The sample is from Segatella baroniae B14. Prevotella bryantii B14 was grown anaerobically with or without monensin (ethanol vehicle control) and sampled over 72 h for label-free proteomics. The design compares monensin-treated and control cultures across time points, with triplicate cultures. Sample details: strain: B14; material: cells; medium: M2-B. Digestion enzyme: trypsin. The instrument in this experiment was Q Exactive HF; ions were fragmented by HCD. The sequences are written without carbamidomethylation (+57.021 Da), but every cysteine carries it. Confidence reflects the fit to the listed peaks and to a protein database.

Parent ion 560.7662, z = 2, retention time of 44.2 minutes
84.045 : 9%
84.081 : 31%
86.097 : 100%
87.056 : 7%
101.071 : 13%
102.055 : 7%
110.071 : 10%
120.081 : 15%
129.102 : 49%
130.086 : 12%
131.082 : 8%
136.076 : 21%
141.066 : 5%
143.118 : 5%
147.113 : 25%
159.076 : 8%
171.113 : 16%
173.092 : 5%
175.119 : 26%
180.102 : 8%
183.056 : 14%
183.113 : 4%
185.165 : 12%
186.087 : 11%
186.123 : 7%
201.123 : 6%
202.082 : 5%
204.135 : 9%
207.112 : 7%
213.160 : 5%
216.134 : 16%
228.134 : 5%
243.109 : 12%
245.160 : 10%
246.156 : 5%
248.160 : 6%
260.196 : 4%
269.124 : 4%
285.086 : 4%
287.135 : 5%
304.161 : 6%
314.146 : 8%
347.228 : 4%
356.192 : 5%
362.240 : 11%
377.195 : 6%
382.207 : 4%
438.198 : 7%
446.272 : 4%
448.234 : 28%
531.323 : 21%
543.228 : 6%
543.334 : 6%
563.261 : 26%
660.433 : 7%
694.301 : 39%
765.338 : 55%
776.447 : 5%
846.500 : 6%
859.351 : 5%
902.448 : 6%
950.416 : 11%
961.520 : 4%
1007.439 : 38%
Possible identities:
* IGGQAMDAMAR: 0.99
Chemical formula: C44H77N15O15S2
Precursor error: +1.2 ppm
Backbone bonds with an ion: 10 of 10
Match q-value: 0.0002
Taxon: Segatella baroniae
Precursor neutral mass: 1119.518 Da
Residues whose order the peaks leave open: none
Annotation: [(84.045, "imm(Q-NH3)"), (86.097, "imm(L/I)"), (101.071, "imm(Q)"), (143.118, "a_2"), (171.113, "b_2"), (175.119, "y_1"), (186.087, "int GQ"), (228.134, "b_3"), (243.109, "int GGQ"), (246.156, "y_2"), (314.146, "int GGQA"), (356.192, "b_4"), (377.195, "y_3"), (438.198, "y_8-H2O++"), (448.234, "y_4"), (563.261, "y_5"), (694.301, "y_6"), (765.338, "y_7"), (950.416, "y_9"), (1007.439, "y_10")]